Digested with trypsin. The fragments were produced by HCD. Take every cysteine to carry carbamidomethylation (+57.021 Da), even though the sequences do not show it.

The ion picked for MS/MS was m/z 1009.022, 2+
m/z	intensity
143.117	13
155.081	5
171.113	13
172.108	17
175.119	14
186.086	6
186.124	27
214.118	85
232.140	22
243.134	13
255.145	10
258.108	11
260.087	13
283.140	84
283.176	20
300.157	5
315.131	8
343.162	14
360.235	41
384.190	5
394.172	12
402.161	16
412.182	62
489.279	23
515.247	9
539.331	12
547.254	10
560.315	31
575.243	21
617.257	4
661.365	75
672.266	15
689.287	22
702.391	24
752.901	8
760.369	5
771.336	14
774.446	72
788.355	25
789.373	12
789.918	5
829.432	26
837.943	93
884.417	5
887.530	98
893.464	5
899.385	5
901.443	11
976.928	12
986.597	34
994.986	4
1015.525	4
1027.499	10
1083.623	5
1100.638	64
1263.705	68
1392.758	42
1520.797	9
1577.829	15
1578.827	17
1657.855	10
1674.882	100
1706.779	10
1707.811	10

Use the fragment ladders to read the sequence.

The neutral mass calculated from the precursor m/z 1009.022 and charge 2+ is 2016.029 Da.

y ladder (C-terminus first), start = water + proton (19.018):
y1 175.119: +156.101 = R
y2 232.140: +57.021 = G
y3 360.235: +128.095 = K
y4 489.279: +129.044 = E
y5 560.315: +71.036 = A
y6 661.365: +101.050 = T
y7 774.446: +113.081 = L/I
y8 887.530: +113.084 = L/I
y9 986.597: +99.067 = V
y10 1100.638: +114.041 = N
y11 1263.705: +163.067 = Y
y12 1392.758: +129.053 = E
y13 1520.797: +128.039 = Q
y14 1577.829: +57.032 = G
y15 1674.882: +97.053 = P
Last y -> MH+ (whole peptide): 342.15 = a gap, not read here

Stepping through the b ions from the N-terminus, beginning from a proton (1.007):
b2 214.118: +213.111 = a gap that could be G + R, or N + V
b3 343.162: +129.044 = E

The steps fix [213.111 Da]EPGQEYNVLLTAEKGR, where a mass stands for residues that they leave open. Any L could be I.

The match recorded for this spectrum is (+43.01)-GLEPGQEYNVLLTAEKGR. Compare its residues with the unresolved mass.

Gap 213.111 -> (+43.01)-GL (213.111)
Calculated mass 2016.028 Da; observed 2016.029 Da.

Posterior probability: 99%
What each peak is:
155.081 int. PG
175.119 y1
186.086 int. GQ
186.124 a2
214.118 b2
232.140 y2
243.134 int. LE
258.108 int. QE
283.140 int. PGQ
315.131 int. GQE
343.162 b3
360.235 y3
412.182 int. EPGQ
489.279 y4
560.315 y5
575.243 int. PGQEY
661.365 y6
689.287 int. PGQEYN
774.446 y7
829.432 y15-NH3^2+
837.943 y15^2+
887.530 y8
899.385 b8-H2O
986.597 y9
1083.623 y10-NH3
1100.638 y10
1263.705 y11
1392.758 y12
1520.797 y13
1577.829 y14
1578.827 y14 13C
1657.855 y15-NH3
1674.882 y15